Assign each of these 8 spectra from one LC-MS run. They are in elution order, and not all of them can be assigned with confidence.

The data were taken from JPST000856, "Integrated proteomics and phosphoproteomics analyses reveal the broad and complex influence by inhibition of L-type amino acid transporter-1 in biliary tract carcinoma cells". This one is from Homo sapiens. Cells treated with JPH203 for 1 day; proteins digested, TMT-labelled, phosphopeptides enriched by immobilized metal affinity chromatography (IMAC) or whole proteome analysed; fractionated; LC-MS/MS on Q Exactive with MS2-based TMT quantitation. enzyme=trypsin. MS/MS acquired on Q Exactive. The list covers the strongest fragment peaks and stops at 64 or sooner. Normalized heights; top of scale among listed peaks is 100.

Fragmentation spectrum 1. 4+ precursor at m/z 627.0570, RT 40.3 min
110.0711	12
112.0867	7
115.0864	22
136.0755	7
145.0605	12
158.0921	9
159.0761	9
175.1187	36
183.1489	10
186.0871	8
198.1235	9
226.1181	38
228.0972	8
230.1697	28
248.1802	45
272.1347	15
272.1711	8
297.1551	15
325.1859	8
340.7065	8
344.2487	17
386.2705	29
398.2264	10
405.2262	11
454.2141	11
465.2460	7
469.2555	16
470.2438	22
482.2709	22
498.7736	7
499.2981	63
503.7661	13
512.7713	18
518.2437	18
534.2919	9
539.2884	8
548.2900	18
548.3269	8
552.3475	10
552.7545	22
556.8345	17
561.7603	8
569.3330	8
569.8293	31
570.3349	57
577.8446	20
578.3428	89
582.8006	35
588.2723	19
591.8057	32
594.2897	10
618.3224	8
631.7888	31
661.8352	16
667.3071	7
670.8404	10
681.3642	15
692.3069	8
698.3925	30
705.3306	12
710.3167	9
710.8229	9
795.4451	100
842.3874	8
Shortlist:
1. [TMT6plex]-RPS[Phospho]QEQSASASSGQPQAPLNR - very strong
PTMs: a TMT 6/10/11-plex tag on the N-terminus and phosphorylation on S3
Explained intensity: 62%
Stretches of unproven order: P2-E5, A8-Q14, P18-N20
Interpreted peaks: {"y1": 175.1187, "y4": 499.2981, "y5": 570.3349, "y6": 698.3925, "y7": 795.4451, "y7^2": 398.2264, "b1": 386.2705, "b5^2": 454.2141, "b6^2": 518.2437, "b7^2": 561.7603, "y1-NH3": 158.0921, "y2-NH3": 272.1347, "y4-NH3": 482.2709, "y6-NH3": 681.3642, "b3-H3PO4": 552.3475, "b4-H3PO4^2": 340.7065, "b5-H3PO4^2": 405.2262, "b6-H3PO4^2": 469.2555, "b7-H3PO4^2": 512.7713, "b7-H2O^2": 552.7545, "b8-H3PO4^2": 548.2900, "b8-H2O^2": 588.2723, "b9-H3PO4^2": 591.8057, "b9-H2O^2": 631.7888, "b10-H2O^2": 667.3071, "b11-H3PO4^2": 670.8404, "b11-H2O^2": 710.8229, "internal SG": 145.0605, "internal SA": 159.0761, "internal GQ": 186.0871, "internal QP-CO": 198.1235, "internal QP": 226.1181, "internal PQA": 297.1551, "internal PLN": 325.1859, "imm R-NH3": 112.0867, "cleaved tag": 230.1697}

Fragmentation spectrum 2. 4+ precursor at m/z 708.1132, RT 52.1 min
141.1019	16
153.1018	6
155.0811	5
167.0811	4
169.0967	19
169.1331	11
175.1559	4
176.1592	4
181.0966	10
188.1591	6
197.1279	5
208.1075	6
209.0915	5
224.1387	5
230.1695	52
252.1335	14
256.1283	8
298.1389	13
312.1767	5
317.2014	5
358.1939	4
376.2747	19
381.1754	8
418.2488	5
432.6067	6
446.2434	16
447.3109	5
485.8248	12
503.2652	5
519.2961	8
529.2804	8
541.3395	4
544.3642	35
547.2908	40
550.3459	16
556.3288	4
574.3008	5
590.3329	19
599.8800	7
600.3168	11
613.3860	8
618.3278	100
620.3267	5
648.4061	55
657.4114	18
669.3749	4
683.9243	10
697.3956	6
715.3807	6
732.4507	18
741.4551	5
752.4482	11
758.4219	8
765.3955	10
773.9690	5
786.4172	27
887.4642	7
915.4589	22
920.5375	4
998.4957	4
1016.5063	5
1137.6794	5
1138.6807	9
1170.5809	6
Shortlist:
1. [TMT6plex]-SETAPAETAT[Phospho]PAPVEK[TMT6plex]S[Phospho]PAK[TMT6plex] - very strong
PTMs: a TMT 6/10/11-plex tag on the N-terminus, phosphorylation on T10, a TMT 6/10/11-plex tag on K16, phosphorylation on S17 and a TMT 6/10/11-plex tag on K20
Explained intensity: 75%
Stretches of unproven order: A9-A12, P13-S17
Interpreted peaks: {"y1": 376.2747, "y2": 447.3109, "y3": 544.3642, "y8^2": 697.3956, "b1": 317.2014, "b2": 446.2434, "b3": 547.2908, "b4": 618.3278, "b5": 715.3807, "b6": 786.4172, "b7": 915.4589, "b8": 1016.5063, "y4-H3PO4": 613.3860, "y5-H3PO4^2": 485.8248, "y6-H3PO4^2": 550.3459, "y6-H2O^2": 590.3329, "y7-H3PO4^2": 599.8800, "y8-H3PO4^2": 648.4061, "y9-H3PO4^2": 683.9243, "y10-H3PO4^2": 732.4507, "b3-H2O": 529.2804, "b4-H2O": 600.3168, "b8-H2O": 998.4957, "b10-H3PO4": 1170.5809, "a2": 418.2488, "a3": 519.2961, "a6": 758.4219, "a7": 887.4642, "internal AP-CO": 141.1019, "internal AP": 169.0967, "internal PV-CO": 169.1331, "internal PV": 197.1279, "internal PAE": 298.1389, "cleaved tag": 230.1695}

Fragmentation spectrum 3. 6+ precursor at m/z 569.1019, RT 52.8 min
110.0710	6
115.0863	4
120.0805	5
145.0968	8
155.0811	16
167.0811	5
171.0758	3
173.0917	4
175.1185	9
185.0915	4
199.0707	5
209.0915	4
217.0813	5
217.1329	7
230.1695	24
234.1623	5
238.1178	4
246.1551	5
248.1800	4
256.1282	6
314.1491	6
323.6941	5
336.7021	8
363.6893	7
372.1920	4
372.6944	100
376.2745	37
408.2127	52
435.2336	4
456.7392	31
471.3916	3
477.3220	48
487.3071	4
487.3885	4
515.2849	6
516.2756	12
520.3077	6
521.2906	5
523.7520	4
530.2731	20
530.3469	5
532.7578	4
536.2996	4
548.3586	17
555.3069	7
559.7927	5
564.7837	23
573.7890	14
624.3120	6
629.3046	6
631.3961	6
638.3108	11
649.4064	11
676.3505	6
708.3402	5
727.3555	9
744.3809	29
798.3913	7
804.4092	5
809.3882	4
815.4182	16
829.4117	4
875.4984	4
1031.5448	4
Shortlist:
1. [TMT6plex]-RGEGDAPFS[Phospho]EPGTTSTQRPSS[Phospho]PETATK[TMT6plex] - very weak
2. [TMT6plex]-RGEGDAPFS[Phospho]EPGTTS[Phospho]TQRPSSPETATK[TMT6plex] - very weak
3. [TMT6plex]-RGEGDAPFSEPGTTS[Phospho]TQRPSS[Phospho]PETATK[TMT6plex] - very weak
4. [TMT6plex]-RGEGDAPFS[Phospho]EPGTTSTQRPS[Phospho]SPETATK[TMT6plex] - very weak
Localization is not certain.
Interpreted peaks under the best match: {"y1": 376.2745, "y2": 477.3220, "y3": 548.3586, "y4": 649.4064, "y6": 875.4984, "b5": 744.3809, "b5^2": 372.6944, "b6": 815.4182, "b6^2": 408.2127, "b7^2": 456.7392, "b8^2": 530.2731, "y3-H2O": 530.3469, "y4-H2O": 631.3961, "y8-H3PO4": 1031.5448, "y8-H3PO4^2": 516.2756, "b3-NH3": 555.3069, "b5-NH3": 727.3555, "b5-H2O^2": 363.6893, "b6-NH3": 798.3913, "b9-H3PO4^2": 564.7837, "b10-H3PO4^2": 629.3046, "internal TA-CO": 145.0968, "internal PG": 155.0811, "internal PS-H2O": 167.0811, "internal TA": 173.0917, "internal PS": 185.0915, "internal PGT-H2O": 238.1178, "internal PGT": 256.1282, "imm F": 120.0805, "cleaved tag": 230.1695}

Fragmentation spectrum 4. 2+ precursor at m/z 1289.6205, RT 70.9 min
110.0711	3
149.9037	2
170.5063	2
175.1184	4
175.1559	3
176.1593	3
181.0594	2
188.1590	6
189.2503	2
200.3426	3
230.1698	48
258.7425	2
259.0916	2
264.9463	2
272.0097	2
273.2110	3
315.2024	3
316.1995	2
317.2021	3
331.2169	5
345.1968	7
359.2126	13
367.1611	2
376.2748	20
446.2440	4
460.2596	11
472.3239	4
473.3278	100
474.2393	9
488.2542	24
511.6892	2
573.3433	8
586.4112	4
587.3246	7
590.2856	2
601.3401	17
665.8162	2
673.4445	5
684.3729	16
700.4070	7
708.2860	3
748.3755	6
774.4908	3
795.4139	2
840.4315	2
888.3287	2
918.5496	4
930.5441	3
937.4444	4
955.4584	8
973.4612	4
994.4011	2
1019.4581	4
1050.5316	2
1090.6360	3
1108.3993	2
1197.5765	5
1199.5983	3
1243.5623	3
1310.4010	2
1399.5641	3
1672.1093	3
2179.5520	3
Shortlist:
1. [TMT6plex]-EELM[Oxidation]SS[Phospho]DLEETAGSTSIPK[TMT6plex] - weak
2. [TMT6plex]-EELM[Oxidation]S[Phospho]SDLEETAGSTSIPK[TMT6plex] - weak
Localization is not certain.
Interpreted peaks under the best match: {"y1": 376.2748, "y2": 473.3278, "y3": 586.4112, "y4": 673.4445, "y5": 774.4908, "y7": 918.5496, "y9": 1090.6360, "b1": 359.2126, "b2": 488.2542, "b3": 601.3401, "b4": 748.3755, "b4-CH4SO": 684.3729, "b7-H3PO4": 1019.4581, "a1": 331.2169, "a2": 460.2596, "a3": 573.3433, "internal EE": 259.0916, "cleaved tag": 230.1698}

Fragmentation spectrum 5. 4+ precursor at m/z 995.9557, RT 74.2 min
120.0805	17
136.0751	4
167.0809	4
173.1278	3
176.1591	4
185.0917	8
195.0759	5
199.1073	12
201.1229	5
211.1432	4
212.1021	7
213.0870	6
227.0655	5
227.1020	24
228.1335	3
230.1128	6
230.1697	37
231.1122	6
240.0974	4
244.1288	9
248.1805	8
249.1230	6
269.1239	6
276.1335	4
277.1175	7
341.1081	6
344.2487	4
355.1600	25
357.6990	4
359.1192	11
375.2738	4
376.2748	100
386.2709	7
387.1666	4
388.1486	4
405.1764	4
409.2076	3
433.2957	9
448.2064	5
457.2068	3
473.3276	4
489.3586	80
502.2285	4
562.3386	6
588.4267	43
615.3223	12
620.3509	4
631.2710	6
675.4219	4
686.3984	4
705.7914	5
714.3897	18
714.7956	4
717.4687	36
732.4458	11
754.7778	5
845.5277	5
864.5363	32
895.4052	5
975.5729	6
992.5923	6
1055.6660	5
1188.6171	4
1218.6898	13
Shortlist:
1. [TMT6plex]-RC[Carbamidomethyl]S[Phospho]VT[Phospho]SM[Oxidation]ESTVSSGTQTTVQDDPEQFEVIK[TMT6plex] - very weak
2. [TMT6plex]-RC[Carbamidomethyl]S[Phospho]VTSM[Oxidation]ESTVS[Phospho]SGTQTTVQDDPEQFEVIK[TMT6plex] - very weak
3. [TMT6plex]-RC[Carbamidomethyl]S[Phospho]VTSM[Oxidation]ESTVSS[Phospho]GTQTTVQDDPEQFEVIK[TMT6plex] - very weak
4. [TMT6plex]-RC[Carbamidomethyl]S[Phospho]VTSM[Oxidation]ES[Phospho]TVSSGTQTTVQDDPEQFEVIK[TMT6plex] - very weak
Localization is not certain.
Interpreted peaks under the best match: {"y1": 376.2748, "y2": 489.3586, "y3": 588.4267, "y4": 717.4687, "y5": 864.5363, "y6": 992.5923, "y8": 1218.6898, "b1": 386.2709, "y6-NH3": 975.5729, "b3-H3PO4": 615.3223, "b4-H3PO4": 714.3897, "b4-H3PO4^2": 357.6990, "b5-H3PO4": 895.4052, "b5-H3PO4^2": 448.2064, "internal TV-CO": 173.1278, "internal DP-CO": 185.0917, "internal PE-CO": 199.1073, "internal TV": 201.1229, "internal TQ-H2O": 212.1021, "internal DP": 213.0870, "internal PE": 227.1020, "internal VQ": 228.1335, "internal TQ": 230.1128, "internal FE-CO": 249.1230, "internal QF": 276.1335, "internal FE": 277.1175, "internal PEQ": 355.1600, "internal QDD": 359.1192, "internal EQF-H2O": 387.1666, "internal EQF": 405.1764, "internal PEQF": 502.2285, "internal PEQFE": 631.2710, "imm F": 120.0805, "cleaved tag": 230.1697}

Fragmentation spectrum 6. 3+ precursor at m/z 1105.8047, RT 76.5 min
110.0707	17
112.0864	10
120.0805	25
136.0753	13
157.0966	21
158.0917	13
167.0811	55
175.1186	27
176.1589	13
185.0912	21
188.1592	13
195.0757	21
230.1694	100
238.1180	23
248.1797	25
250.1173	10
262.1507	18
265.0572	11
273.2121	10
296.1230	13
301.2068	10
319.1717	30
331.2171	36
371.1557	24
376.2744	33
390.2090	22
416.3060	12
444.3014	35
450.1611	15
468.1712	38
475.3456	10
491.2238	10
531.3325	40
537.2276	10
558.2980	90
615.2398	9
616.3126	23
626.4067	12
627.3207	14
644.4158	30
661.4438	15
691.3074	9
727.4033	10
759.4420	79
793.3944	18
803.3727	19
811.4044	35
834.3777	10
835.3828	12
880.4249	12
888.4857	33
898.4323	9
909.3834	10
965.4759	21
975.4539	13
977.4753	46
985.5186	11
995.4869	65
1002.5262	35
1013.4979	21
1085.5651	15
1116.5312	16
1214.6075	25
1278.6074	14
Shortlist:
1. [TMT6plex]-TISIDENM[Oxidation]EPS[Phospho]PTGDFYPSPSS[Phospho]PAAGSR - moderate
2. [TMT6plex]-TISIDENM[Oxidation]EPSPT[Phospho]GDFYPSPSS[Phospho]PAAGSR - very weak
3. [TMT6plex]-TISIDENM[Oxidation]EPSPTGDFY[Phospho]PSPSS[Phospho]PAAGSR - very weak
Localization is not certain.
Interpreted peaks under the best match: {"y1": 175.1186, "y2": 262.1507, "y3": 319.1717, "y4": 390.2090, "y6": 558.2980, "y9": 909.3834, "b1": 331.2171, "b2": 444.3014, "b3": 531.3325, "b4": 644.4158, "b5": 759.4420, "b6": 888.4857, "b7": 1002.5262, "b9": 1278.6074, "y1-NH3": 158.0917, "y7-H3PO4": 627.3207, "y9-H3PO4": 811.4044, "y10-H3PO4": 898.4323, "y11-H3PO4": 995.4869, "b4-H2O": 626.4067, "b8-CH4SO": 1085.5651, "b9-CH4SO": 1214.6075, "a2": 416.3060, "internal PS-CO": 157.0966, "internal PS-H2O": 167.0811, "internal PS": 185.0912, "internal PS[Phospho]": 265.0572, "internal PTGD": 371.1557, "imm R-NH3": 112.0864, "imm F": 120.0805, "imm Y": 136.0753, "cleaved tag": 230.1694}

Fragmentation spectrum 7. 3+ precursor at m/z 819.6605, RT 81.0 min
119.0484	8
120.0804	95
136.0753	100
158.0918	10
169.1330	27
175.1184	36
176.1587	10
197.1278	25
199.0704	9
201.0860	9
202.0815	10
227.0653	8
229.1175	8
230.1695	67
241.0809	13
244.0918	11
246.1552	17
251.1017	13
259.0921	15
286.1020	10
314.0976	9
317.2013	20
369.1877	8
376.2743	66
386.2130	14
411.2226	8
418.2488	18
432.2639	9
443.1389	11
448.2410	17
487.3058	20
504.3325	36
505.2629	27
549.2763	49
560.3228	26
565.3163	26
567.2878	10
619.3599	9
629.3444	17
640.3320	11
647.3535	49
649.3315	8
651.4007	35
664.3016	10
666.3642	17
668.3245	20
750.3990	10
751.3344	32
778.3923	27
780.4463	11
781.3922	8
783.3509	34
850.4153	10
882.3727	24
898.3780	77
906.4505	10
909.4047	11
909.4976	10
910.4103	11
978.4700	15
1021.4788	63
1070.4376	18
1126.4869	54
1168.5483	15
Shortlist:
1. [TMT6plex]-SMGYDDLDYGMMSDYGT[Phospho]AR - very strong
PTMs: a TMT 6/10/11-plex tag on the N-terminus and phosphorylation on T17
Explained intensity: 43%
Stretches of unproven order: L7-D8, Y9-T17
Interpreted peaks: {"y1": 175.1184, "y2": 246.1552, "b1": 317.2013, "b2": 448.2410, "b3": 505.2629, "b4": 668.3245, "b5": 783.3509, "b6": 898.3780, "b8": 1126.4869, "y1-NH3": 158.0918, "y4-H3PO4": 386.2130, "y5-H3PO4": 549.2763, "y6-H3PO4": 664.3016, "y7-H3PO4": 751.3344, "y8-H3PO4": 882.3727, "y10-H3PO4": 1070.4376, "a4": 640.3320, "imm Y": 136.0753, "cleaved tag": 230.1695}

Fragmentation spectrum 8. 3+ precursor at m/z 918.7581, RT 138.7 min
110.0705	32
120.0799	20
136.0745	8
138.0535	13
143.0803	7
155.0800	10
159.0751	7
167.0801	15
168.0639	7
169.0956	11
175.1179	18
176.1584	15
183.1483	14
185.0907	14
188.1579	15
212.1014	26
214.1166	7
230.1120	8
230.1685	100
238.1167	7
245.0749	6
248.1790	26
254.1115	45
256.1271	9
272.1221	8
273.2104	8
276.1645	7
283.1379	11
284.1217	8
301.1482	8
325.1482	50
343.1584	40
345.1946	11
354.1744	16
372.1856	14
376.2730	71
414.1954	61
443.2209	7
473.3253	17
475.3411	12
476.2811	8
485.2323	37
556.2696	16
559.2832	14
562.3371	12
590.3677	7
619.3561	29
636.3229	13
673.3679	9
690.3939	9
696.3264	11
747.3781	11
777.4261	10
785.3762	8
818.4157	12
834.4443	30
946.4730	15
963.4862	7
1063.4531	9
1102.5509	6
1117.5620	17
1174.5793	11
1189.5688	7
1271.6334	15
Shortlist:
1. [TMT6plex]-ASASGSGAQVGGPISS[Phospho]GS[Phospho]SASSVTVTR - very weak
2. [TMT6plex]-ASASGSGAQVGGPISS[Phospho]GSS[Phospho]ASSVTVTR - very weak
3. [TMT6plex]-ASASGSGAQVGGPISSGSSAS[Phospho]S[Phospho]VTVTR - very weak
4. [TMT6plex]-ASASGSGAQVGGPISSGS[Phospho]SAS[Phospho]SVTVTR - very weak
Localization is not certain.
Interpreted peaks under the best match: {"y1": 175.1179, "y2": 276.1645, "y4": 476.2811, "b7": 747.3781, "b8": 818.4157, "b9": 946.4730, "a1": 273.2104, "cleaved tag": 230.1685}